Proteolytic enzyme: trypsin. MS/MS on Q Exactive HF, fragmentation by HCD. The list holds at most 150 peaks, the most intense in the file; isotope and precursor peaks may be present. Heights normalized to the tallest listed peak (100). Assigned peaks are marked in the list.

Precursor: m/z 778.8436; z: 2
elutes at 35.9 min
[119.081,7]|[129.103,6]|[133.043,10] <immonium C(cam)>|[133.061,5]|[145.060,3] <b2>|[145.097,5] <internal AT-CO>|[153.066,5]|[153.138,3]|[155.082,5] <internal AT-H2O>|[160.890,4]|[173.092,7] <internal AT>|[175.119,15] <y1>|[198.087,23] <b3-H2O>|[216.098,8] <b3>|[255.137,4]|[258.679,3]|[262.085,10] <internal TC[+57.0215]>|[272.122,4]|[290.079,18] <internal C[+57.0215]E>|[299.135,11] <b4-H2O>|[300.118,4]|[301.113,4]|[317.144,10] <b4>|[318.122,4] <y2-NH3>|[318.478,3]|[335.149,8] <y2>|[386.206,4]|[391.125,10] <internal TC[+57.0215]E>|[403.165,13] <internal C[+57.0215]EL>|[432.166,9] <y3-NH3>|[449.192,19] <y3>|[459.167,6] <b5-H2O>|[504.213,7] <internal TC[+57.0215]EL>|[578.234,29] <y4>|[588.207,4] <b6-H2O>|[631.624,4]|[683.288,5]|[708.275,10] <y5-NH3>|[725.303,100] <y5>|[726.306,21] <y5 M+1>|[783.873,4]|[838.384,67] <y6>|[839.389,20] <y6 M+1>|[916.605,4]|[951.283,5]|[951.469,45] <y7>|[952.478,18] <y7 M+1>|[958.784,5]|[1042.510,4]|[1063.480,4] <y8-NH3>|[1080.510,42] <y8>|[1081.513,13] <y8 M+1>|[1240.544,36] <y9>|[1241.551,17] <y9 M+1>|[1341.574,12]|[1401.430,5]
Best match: GSATC[+57.0215]ELIFENC[+57.0215]R
Confidence in the match: 99%
Modifications: carbamidomethylation on C5 and carbamidomethylation on C12; Chemical formula: C63H101N19O23S2; Calculated mass: 1555.6759 Da; Share of listed intensity explained: 86%; Cleavages seen: 11 of 12; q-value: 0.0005; Neutral mass: 1555.673 Da